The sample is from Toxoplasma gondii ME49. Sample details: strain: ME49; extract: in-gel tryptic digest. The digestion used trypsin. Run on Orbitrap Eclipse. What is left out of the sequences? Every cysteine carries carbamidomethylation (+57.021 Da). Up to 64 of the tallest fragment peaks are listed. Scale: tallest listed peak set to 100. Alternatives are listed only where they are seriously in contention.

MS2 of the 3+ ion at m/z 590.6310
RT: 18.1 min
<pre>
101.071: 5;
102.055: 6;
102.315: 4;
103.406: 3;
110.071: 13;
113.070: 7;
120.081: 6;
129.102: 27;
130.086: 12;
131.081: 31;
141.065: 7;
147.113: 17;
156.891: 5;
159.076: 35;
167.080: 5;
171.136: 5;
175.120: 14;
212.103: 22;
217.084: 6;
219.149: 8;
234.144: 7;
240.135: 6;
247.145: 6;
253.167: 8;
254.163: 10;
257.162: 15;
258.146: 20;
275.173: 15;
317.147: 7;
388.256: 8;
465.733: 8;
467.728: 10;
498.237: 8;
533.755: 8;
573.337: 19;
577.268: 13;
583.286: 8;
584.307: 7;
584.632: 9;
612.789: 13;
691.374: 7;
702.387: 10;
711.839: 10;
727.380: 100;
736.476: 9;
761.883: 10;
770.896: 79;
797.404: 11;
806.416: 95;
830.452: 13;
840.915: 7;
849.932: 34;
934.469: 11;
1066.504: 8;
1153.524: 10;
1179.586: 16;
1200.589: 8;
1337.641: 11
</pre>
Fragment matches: y1 147.11, y2 275.17, y3 388.26, y5 573.34, y6 702.39, y8 830.45, y12 1200.59, y14 2+ 727.38, y15 2+ 770.90, y16 2+ 806.42, y17 2+ 849.93, b2 159.08, b4 317.15, y1-H2O 129.10, y1-NH3 130.09, y2-H2O 257.16, y2-NH3 258.15, y15-H2O 2+ 761.88, y16-H2O 2+ 797.40, y17-H2O 2+ 840.92, b2-H2O 141.07, b3-H2O 212.10, a2 131.08, p-H2O 3+ 584.63, int(SE) 217.08, int(PR) 254.16, imm. Q 101.07, imm. E 102.06
Likeliest peptide: ASASPRPGSEGAENALQK, secure, 99%
Theoretical neutral mass: 1768.8704 Da | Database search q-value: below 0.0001 | Taxon: Toxoplasma gondii | Observed mass: 1768.871 Da | Residues the ladder does not order: P5-R6, P7-E10, G11-A12, N14-A15